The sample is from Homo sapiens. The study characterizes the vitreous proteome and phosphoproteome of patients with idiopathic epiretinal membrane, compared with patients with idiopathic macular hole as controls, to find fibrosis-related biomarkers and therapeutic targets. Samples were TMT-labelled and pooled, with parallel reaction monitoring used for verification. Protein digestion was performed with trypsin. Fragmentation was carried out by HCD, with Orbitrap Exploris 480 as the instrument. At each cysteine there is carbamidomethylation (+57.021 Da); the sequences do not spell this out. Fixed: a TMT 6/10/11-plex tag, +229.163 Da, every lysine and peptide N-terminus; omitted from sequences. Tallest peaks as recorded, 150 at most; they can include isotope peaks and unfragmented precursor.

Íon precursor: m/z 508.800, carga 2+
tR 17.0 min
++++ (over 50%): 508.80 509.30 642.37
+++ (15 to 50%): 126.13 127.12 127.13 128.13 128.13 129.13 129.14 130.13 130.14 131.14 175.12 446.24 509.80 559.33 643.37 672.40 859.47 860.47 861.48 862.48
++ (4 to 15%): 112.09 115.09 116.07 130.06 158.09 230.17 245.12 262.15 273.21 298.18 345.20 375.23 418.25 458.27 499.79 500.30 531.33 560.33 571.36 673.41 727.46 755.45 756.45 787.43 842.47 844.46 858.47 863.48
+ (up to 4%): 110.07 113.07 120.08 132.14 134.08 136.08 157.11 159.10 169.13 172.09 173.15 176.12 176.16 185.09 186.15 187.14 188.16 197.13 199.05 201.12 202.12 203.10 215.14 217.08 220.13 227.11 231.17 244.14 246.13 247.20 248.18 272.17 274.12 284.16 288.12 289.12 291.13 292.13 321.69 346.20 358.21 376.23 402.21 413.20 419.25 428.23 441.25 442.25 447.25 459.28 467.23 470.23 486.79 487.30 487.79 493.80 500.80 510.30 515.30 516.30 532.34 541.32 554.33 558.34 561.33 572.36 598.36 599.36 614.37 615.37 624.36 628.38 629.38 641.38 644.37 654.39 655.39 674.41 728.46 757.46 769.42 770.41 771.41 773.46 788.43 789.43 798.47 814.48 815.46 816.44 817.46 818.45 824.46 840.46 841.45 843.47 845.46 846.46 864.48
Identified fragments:
175.12: y1 +R
262.15: y2 +S
375.23: y3 +L
672.40: y6 +LSP
345.20: b1 +D
642.37: b4 +LSP
755.45: b5 +L
157.11: y1-H2O
158.09: y1-NH3
244.14: y2-H2O
245.12: y2-NH3
358.21: y3-NH3
654.39: y6-H2O
624.36: b4-H2O
824.46: b6-H2O
614.37: a4
727.46: a5
499.79: prec-H2O^2
508.80: prec^2
185.09: internal-SP
201.12: internal-LS
298.18: internal-LSP
112.09: imm. R-NH3
230.17: intact tag
126.13: tag reporter
127.12: tag reporter
127.13: tag reporter
128.13: tag reporter
128.13: tag reporter
129.13: tag reporter
129.14: tag reporter
130.13: tag reporter
130.14: tag reporter
131.14: tag reporter
132.14: tag reporter iso1
159.10: y1-NH3 iso1
176.12: y1 iso1
231.17: intact tag iso1
246.13: y2-NH3 iso1
346.20: b1 iso1
500.30: prec-H2O^2 iso1
500.80: prec-H2O^2 iso2
509.30: prec^2 iso1
509.80: prec^2 iso2
510.30: prec^2 iso3
615.37: a4 iso1
643.37: b4 iso1
644.37: b4 iso2
673.41: y6 iso1
674.41: y6 iso2
728.46: a5 iso1
756.45: b5 iso1
757.46: b5 iso2
Possible identities:
- DLSPLSR (probable, 90%)
Modified residues: only the fixed ones
Chemical formula: C41[13C]4H78N11[15N]O14
Calculated mass: 1015.5865 Da
Share of listed intensity explained: 66%
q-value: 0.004
Protein match: Arf-GAP with GTPase, ANK repeat and PH domain-containing protein 2 (AGAP2, Q99490)
Position in protein: 816-822
Measured neutral mass: 1015.585 Da
Termini: one end was not made by the enzyme